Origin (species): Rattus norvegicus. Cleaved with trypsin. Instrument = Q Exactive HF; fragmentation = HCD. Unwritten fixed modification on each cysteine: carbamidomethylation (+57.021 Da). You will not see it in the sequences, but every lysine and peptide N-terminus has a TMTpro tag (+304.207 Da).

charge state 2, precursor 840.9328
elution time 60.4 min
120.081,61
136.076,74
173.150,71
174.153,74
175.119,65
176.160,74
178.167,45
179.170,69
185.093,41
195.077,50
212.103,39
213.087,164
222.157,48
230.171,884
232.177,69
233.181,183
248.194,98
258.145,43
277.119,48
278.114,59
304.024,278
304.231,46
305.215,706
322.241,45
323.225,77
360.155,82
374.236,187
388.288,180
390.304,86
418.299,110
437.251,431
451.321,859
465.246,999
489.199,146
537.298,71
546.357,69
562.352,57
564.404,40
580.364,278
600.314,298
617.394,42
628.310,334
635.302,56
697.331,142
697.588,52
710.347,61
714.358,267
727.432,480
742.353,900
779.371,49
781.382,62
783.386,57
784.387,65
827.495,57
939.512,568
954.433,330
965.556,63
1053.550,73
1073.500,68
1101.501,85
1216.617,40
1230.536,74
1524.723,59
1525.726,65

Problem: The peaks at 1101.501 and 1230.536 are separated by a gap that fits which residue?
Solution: The two peaks differ by 129.035; this matches glutamate (E), residue mass 129.043.

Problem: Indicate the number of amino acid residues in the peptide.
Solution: Its length is 8 residues.

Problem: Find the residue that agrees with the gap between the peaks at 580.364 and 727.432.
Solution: The observed gap, 147.068, agrees with the residue mass of phenylalanine (F), 147.068.

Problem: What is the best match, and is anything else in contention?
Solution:
1. CYNPDFEK: 99%

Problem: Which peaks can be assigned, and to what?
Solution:
465.25,b1
742.35,b3
451.32,y1
305.22,whole tag
939.51,y5
727.43,y3
437.25,a1
628.31,b2
954.43,b5
600.31,a2
580.36,y2
714.36,a3
213.09,int PD
489.20,int PDFE
1101.50,b6
360.16,int PDF
1230.54,b7
136.08,imm Y
1053.55,y6
1073.50,a6
120.08,imm F
278.11,int YN
562.35,y2-H2O
277.12,int FE
185.09,int PD-CO
1216.62,y7
212.10,int NP

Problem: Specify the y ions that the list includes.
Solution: y1, y2, y3, y5, y6 and y7.

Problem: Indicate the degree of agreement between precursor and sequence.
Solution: The m/z calculates to 840.9310, so the error is +2.1 ppm.